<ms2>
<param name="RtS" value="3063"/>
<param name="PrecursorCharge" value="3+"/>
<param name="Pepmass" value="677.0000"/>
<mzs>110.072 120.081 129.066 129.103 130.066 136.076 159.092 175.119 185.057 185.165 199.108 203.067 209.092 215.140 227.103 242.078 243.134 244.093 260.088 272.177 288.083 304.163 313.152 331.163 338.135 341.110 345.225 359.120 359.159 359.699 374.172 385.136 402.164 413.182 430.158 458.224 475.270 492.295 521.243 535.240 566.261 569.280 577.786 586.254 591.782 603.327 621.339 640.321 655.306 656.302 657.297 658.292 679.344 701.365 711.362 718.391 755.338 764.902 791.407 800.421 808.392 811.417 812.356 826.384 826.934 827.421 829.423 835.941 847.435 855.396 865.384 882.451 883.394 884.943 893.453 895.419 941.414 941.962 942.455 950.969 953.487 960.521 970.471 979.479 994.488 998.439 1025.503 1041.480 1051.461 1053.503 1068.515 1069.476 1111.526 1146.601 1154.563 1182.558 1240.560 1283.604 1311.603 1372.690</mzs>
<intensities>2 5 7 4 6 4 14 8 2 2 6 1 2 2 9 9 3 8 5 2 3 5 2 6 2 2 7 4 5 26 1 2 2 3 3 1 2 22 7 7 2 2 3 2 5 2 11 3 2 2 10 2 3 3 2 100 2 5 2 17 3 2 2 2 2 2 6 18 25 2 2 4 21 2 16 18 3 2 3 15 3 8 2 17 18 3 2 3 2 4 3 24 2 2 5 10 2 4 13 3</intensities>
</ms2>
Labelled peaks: F immonium at 120.081, b2 at 129.066, W immonium at 159.092, y1 at 175.119, internal-PE-CO at 199.108, internal-PE-H2O at 209.092, internal-LE-CO at 215.140, internal-PE at 227.103, internal-LE at 243.134, b3 at 244.093, internal-GDD at 288.083, b4-H2O at 341.110, y3 at 345.225, b4 at 359.120, y6++ at 359.699, internal-PEF at 374.172, a5 at 402.164, internal-PEW at 413.182, b5 at 430.158, y4-NH3 at 475.270, y4 at 492.295, b10++ at 535.240, b11++ at 591.782, y5-H2O at 603.327, y5 at 621.339, internal-PEWLE at 655.306, b12++ at 656.302, b7 at 657.297, y6-NH3 at 701.365, y6 at 718.391, y12++ at 764.902, y13++ at 800.421, y14-H2O++ at 826.934, y14-NH3++ at 827.421, y7-H2O at 829.423, y14++ at 835.941, y7 at 847.435, a9 at 855.396, b9-H2O at 865.384, b9 at 883.394, y15-NH3++ at 884.943, y15++ at 893.453, y16-H2O++ at 941.962, y16-NH3++ at 942.455, y16++ at 950.969, y8 at 960.521, y17-H2O++ at 970.471, y17++ at 979.479, a10 at 1041.480, b10-H2O at 1051.461, b10 at 1069.476, y9 at 1146.601, a11 at 1154.563, b11 at 1182.558, a12 at 1283.604, b12 at 1311.603, y11 at 1372.690
Call: AGDDAARPEWLEPEFGIR 99%
Precursor mass error: +4.0 ppm
Explained intensity: 76%
Cleavages seen: 15 of 17
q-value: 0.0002
Precursor neutral mass: 2027.978 Da
Probable co-eluting peptide: DSGVVSELFDER, charge 2, m/z 676.82; its peaks: b2 at 203.067, b3 at 260.088, y2 at 304.163, b4 at 359.159, b5 at 458.224, y4 at 566.261, y5 at 679.344, y6 at 808.392, y7 at 895.419, y8 at 994.488

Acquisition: The digestion used trypsin. Fragmentation by HCD; spectra measured on Orbitrap Fusion Lumos.